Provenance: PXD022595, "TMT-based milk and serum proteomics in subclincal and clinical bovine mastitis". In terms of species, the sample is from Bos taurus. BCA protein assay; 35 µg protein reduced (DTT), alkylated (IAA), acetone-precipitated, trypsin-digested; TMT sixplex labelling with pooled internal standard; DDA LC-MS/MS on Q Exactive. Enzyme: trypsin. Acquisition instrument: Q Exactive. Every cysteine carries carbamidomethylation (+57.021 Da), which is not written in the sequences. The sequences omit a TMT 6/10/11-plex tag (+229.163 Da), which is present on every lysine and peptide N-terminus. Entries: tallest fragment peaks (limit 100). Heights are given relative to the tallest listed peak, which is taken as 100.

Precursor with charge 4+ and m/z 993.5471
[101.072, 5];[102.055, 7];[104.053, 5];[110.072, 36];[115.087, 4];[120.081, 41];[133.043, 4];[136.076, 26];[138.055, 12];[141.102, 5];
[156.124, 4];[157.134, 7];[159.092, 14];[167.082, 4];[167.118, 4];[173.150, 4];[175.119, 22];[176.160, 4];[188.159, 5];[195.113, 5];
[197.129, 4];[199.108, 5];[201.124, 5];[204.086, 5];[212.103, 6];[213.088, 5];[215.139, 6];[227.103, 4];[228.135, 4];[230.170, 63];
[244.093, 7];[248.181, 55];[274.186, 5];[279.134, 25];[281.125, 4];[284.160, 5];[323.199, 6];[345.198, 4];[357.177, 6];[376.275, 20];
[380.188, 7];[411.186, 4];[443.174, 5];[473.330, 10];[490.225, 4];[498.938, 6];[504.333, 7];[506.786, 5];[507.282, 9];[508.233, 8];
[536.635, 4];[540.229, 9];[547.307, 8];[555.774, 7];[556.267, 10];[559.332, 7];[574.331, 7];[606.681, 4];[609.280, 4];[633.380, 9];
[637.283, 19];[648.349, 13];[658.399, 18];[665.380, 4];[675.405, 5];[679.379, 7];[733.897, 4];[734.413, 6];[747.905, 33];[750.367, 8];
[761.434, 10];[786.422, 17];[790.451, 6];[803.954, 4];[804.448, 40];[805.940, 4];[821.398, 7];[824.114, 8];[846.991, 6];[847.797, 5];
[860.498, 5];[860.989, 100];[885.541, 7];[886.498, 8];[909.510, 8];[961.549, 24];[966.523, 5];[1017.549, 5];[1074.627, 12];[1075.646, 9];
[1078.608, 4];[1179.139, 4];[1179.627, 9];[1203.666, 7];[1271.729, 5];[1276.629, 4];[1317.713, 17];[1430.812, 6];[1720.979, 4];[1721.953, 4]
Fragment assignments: y1 +R = 175.119, y2 +V = 274.186, y4 +CL = 547.307, y5 +T = 648.349, y6 +L = 761.434, y8 +VT = 961.549, y9 +L = 1074.627, y10 +E = 1203.666, y11 +N = 1317.713, y12 +L = 1430.812, b1 +D = 345.198, b10^2 = 679.379, b11^2 +H = 747.905, b11^3 = 498.938, b12^2 +L = 804.448, b12^3 = 536.635, b13 +L = 1720.979, b13^2 = 860.989, b13^3 = 574.331, b14^2 +P = 909.510, b14^3 = 606.681, b19^2 = 1179.139, b19^3 = 786.422, b20^3 +L = 824.114, b21^3 +A = 847.797, b24^3 +LNE = 966.523, int(PP-CO) = 167.118, int(PP) = 195.113, int(TL-H2O) = 197.129, int(VT) = 201.124, int(TL) = 215.139, int(QV) = 228.135, int(NE) = 244.093, int(LNE) = 357.177, int(PPSE) = 411.186, int(PPSEE) = 540.229, int(PPPSEE) = 637.283, imm. Q = 101.072, imm. E = 102.055, imm. H = 110.072, imm. F = 120.081, imm. C(cam) = 133.043, tag ion = 230.170
Top candidate: DLGNTFRPQVHLLPPPSEELALNELVTLTCLVR - secure
Mass error: +1.0 ppm; Matched intensity: 57%; Bond coverage: 18 of 32; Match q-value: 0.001; Neutral mass: 3970.159 Da